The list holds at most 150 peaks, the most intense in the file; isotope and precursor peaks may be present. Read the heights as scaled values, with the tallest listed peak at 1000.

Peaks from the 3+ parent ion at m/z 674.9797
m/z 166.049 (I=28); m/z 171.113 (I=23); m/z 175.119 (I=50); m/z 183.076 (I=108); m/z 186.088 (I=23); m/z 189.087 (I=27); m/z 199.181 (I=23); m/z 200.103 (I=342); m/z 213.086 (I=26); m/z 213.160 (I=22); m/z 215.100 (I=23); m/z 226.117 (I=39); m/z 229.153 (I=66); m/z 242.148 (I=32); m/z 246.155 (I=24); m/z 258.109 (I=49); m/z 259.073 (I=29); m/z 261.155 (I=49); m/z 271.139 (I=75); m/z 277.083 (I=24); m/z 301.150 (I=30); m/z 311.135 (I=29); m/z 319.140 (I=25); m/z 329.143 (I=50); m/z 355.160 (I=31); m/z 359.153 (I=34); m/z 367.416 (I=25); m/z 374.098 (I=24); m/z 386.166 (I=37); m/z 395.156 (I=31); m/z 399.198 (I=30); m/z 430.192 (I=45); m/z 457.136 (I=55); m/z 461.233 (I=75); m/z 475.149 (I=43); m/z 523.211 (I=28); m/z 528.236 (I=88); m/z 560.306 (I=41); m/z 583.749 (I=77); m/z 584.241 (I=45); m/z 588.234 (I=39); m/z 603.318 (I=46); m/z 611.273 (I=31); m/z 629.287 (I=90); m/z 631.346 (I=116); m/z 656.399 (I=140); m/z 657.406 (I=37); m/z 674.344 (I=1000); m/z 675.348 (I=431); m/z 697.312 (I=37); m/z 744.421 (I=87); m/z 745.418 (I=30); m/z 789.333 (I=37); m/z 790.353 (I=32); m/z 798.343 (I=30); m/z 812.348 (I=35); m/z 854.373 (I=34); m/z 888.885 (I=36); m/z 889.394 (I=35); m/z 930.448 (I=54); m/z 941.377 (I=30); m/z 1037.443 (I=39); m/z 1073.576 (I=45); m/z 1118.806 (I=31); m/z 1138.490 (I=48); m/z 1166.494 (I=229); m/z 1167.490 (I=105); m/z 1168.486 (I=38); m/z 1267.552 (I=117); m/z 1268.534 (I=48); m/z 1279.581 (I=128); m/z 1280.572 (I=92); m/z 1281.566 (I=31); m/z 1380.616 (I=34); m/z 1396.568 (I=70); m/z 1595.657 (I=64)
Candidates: {"AQAQETPQEEVTHSEELP": "90%"}
Molecular formula: C84H131N23O35
Calculated mass: 2021.9178 Da
Bond coverage: 6 of 17
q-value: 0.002
From protein: DMSO reductase chain B (dmsB1, O67279)
Species: Aquifex aeolicus
Observed mass: 2021.917 Da
Ion assignments: 200.103 is b2; 1279.581 is y11-18; 183.076 is b2-17; 629.287 is b6; 528.236 is b5; 271.139 is b3; 229.153 is y2; 329.143 is internal AQE; 430.192 is internal AQET; 888.885 is b16-18^2; 889.394 is b16-18^2 M+1; 359.153 is internal QET; 611.273 is b6-18; 355.160 is internal PQE; 399.198 is b4; 311.135 is internal AQE-18

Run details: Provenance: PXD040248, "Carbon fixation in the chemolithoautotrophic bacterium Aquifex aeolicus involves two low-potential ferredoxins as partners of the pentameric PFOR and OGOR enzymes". This one is from Aquifex aeolicus. Sample details: strain: VF5; material: cells; medium: SME mineral medium with thiosulfate under H2/CO2; time: late exponential phase; extract: total protein extract (5% SDS), S-Trap digestion. Digest: trypsin. Which instrument and fragmentation? Q Exactive and HCD.